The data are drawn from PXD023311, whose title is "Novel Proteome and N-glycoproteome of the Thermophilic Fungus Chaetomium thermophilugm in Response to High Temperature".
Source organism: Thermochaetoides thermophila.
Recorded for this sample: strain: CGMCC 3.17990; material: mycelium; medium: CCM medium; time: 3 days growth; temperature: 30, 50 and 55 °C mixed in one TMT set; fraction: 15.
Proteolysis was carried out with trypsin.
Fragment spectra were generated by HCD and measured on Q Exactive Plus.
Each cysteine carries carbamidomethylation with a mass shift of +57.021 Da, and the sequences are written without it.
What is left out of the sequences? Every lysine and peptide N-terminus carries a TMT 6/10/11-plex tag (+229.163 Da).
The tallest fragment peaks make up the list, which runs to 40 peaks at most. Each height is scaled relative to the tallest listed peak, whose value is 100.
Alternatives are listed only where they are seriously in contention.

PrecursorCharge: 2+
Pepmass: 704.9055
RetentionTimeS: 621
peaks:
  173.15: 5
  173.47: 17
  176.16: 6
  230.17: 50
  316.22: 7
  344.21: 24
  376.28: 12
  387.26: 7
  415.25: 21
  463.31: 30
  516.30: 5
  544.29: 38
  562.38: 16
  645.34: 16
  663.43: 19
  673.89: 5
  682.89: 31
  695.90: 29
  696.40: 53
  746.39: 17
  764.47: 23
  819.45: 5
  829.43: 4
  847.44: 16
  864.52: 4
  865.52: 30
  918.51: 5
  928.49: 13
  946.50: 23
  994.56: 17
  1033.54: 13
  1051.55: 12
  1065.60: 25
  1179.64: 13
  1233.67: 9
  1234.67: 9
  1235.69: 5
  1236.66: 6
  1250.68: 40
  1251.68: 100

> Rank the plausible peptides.
#1 NAETTTVSK: 0.99

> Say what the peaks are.
696.40 (parent-NH3^2), 230.17 (tag ion), 544.29 (b3), 463.31 (y2), 865.52 (y6), 695.90 (parent-H2O^2), 1065.60 (y8), 344.21 (b1), 764.47 (y5), 946.50 (b7), 415.25 (b2), 663.43 (y4), 994.56 (y7), 746.39 (b5), 847.44 (b6), 645.34 (b4), 562.38 (y3), 1033.54 (b8), 928.49 (b7-H2O), 376.28 (y1), 387.26 (a2), 316.22 (a1), 918.51 (a7), 516.30 (a3), 829.43 (b6-H2O)

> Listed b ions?
b1, b2, b3, b4, b5, b6, b7 and b8.